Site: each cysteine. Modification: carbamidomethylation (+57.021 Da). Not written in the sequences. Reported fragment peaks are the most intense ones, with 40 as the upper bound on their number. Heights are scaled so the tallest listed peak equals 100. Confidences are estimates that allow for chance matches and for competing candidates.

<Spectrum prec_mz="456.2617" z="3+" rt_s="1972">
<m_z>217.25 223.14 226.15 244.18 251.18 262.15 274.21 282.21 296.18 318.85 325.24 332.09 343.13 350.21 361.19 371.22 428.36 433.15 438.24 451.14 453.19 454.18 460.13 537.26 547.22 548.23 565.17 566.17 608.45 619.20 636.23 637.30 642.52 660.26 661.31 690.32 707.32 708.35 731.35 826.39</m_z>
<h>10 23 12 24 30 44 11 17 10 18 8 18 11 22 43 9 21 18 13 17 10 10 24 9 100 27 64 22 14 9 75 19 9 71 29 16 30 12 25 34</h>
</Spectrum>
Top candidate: HIVTNAALSVVDK - secure, 99%
Modifications: none
Chemical formula: C60H103N17O19
Theoretical neutral mass: 1365.7616 Da
Precursor mass error: +1.2 ppm
Bonds covered: 10 of 12
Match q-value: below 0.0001
Source protein: Putative acyl-CoA dehydrogenase YdbM (ydbM, P96608)
Protein positions: 322-334
Organism: Bacillus subtilis
Measured neutral mass: 1365.763 Da
Residues the ladder does not order: H1-I2, D12-K13
Fragment assignments: 262.15 = y2 | 361.19 = y3 | 460.13 = y4 | 547.22 = y5 | 660.26 = y6 | 731.35 = y7 | 251.18 = b2 | 350.21 = b3 | 451.14 = b4 | 226.15 = b4^2 | 565.17 = b5 | 636.23 = b6 | 318.85 = b6^2 | 707.32 = b7 | 454.18 = b9^2 | 343.13 = y3-H2O | 332.09 = b3-H2O | 433.15 = b4-H2O | 223.14 = a2 | 537.26 = a5 | 274.21 = y5^2 or b5-H2O^2 | 566.17 = b5 M+1 | 637.30 = b6 M+1 | 661.31 = y6 M+1 | 708.35 = b7 M+1

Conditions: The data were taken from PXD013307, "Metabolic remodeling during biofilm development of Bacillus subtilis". This one is from Bacillus subtilis subsp. subtilis NCIB 3610 = ATCC 6051 = DSM 10. Digested with trypsin. Peptides were fragmented with HCD. Fragments were measured at unit resolution, so match them within 0.5 m/z.